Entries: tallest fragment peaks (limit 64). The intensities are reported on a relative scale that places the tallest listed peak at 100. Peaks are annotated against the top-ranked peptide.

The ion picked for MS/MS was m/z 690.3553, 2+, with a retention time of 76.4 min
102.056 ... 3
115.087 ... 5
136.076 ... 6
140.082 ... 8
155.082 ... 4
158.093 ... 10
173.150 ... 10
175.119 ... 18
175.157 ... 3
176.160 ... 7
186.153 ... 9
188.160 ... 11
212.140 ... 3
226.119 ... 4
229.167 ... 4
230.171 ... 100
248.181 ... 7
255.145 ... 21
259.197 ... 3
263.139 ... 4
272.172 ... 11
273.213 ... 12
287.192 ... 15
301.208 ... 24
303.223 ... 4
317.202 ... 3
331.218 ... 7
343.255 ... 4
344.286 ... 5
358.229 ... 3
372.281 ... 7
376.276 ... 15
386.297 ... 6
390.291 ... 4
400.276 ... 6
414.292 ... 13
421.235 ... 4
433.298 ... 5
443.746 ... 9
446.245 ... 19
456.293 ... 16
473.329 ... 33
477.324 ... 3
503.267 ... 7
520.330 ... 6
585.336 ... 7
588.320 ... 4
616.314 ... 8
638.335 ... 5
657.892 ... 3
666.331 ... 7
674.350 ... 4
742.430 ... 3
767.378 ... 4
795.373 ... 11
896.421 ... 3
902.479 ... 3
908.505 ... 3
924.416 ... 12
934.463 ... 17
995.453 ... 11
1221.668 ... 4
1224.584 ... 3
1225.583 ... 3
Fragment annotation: 175.12 = y1, 272.17 = y2, 456.29 = y4, 585.34 = y5, 934.46 = y8, 331.22 = b1, 446.25 = b2, 503.27 = b3, 666.33 = b4, 795.37 = b5, 924.42 = b6, 995.45 = b7, 158.09 = y1-17, 255.15 = y2-17, 303.22 = a1, 638.34 = a4, 767.38 = a5, 896.42 = a6, 102.06 = immonium E, 136.08 = immonium Y, 230.17 = whole tag
Top hit: [TMT6plex]-TDGYEEALPR (confidence 99%)
Monoisotopic mass: 1378.6931 Da
Share of listed intensity explained: 50%
Backbone bonds with an ion: 9 of 9
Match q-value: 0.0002
Order not shown by the fragments: none

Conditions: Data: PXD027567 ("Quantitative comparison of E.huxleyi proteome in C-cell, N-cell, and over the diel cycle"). The sample comes from Emiliania huxleyi. Proteins were cut into peptides with trypsin. Acquisition: HCD on Q Exactive HF.